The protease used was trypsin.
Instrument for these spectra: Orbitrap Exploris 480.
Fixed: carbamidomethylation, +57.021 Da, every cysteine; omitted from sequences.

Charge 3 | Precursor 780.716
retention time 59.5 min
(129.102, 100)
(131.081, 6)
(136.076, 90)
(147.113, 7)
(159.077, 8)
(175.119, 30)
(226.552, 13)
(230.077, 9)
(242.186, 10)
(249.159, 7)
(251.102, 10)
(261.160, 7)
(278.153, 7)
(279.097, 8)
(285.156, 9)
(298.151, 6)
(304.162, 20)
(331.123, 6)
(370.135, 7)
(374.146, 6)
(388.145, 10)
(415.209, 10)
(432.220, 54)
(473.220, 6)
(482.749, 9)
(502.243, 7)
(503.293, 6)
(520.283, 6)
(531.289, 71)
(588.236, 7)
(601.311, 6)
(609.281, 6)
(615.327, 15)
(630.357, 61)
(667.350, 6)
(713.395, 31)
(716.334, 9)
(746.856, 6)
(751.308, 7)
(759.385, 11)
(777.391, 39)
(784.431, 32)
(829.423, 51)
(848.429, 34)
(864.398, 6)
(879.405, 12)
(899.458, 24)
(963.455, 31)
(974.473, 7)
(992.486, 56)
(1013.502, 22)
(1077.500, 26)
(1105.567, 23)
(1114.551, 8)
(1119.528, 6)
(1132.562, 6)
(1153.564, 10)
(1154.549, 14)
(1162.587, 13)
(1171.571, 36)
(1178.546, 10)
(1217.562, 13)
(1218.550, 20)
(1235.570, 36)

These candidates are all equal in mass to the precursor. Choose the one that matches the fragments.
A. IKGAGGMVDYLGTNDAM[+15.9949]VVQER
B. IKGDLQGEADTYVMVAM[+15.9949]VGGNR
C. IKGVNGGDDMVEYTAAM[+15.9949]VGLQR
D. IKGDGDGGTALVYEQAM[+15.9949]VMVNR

A
The number of matched b and y ions is 18 for A, 2 for B, 2 for C and 2 for D.

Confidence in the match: 99%
Interpreted peaks:
175.119	y(1)
304.162	y(2)
432.220	y(3)
531.289	y(4)
630.357	y(5)
777.391	y(6)
848.429	y(7)
963.455	y(8)
1077.500	y(9)
1178.546	y(10)
1235.570	y(11)
242.186	b(2)
615.327	b(7)
829.423	b(9)
992.486	b(10)
1105.567	b(11)
1162.587	b(12)
746.856	b(15) 2+
713.395	y(6)-CH4SO
759.385	y(6)-H2O
784.431	y(7)-CH4SO
899.458	y(8)-CH4SO
1013.502	y(9)-CH4SO
1114.551	y(10)-CH4SO
1171.571	y(11)-CH4SO
1217.562	y(11)-H2O
1218.550	y(11)-NH3
609.281	y(11)-H2O 2+
974.473	b(10)-H2O
131.081	internal GT-CO
159.077	internal GT
230.077	internal ND
251.102	internal DY-CO
279.097	internal DY
331.123	internal TND
388.145	internal GTND
136.076	immonium Y